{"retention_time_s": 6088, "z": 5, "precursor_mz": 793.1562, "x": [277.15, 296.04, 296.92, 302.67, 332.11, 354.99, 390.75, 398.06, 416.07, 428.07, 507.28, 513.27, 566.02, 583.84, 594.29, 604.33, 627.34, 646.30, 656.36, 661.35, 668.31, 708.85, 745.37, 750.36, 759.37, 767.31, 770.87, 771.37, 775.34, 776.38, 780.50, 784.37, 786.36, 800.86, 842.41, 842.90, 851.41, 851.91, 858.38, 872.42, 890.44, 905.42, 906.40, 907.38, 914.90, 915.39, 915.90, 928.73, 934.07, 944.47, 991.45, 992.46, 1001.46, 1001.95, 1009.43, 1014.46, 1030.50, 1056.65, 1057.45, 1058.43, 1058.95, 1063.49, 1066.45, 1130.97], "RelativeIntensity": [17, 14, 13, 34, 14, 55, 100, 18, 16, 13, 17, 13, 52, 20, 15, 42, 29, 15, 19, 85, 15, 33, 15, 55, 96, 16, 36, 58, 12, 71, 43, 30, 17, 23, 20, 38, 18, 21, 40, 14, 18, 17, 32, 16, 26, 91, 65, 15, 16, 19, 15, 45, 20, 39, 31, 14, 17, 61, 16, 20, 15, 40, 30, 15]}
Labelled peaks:
- y6^2, 302.67
- internal SED, 332.11
- y5, 507.28
- y6, 604.33
- y13^2, 646.30
- b6, 656.36
- y7, 661.35
- b13^2, 708.85
- b14-H2O^2, 750.36
- b14^2, 759.37
- y8, 776.38
- y16^2, 800.86
- b16-H2O^2, 842.41
- b16-NH3^2, 842.90
- b16^2, 851.41
- b16^2+i, 851.91
- y17^2, 858.38
- y9, 905.42
- y18^2, 915.39
- b26^3, 934.07
- y10, 992.46
- b19^2, 1001.46
- b19^2+i, 1001.95
- y20^2, 1009.43
- b10, 1030.50
- y21-H2O^2, 1057.45
- y11, 1063.49
- y21^2, 1066.45
- y22^2, 1130.97
Candidate: VIEKDASEASKEETPSENGMNN(deam)GDHEVASEDGPSSVSK (high); alternatively VIEKDASEASKEETPSENGMN(deam)NGDHEVASEDGPSSVSK (very low)
Modifications: deamidation on N22; Elemental formula: C159H253N45O71S; Observed mass: 3960.745 Da

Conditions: The digesting enzyme was trypsin. Spectra from Q Exactive.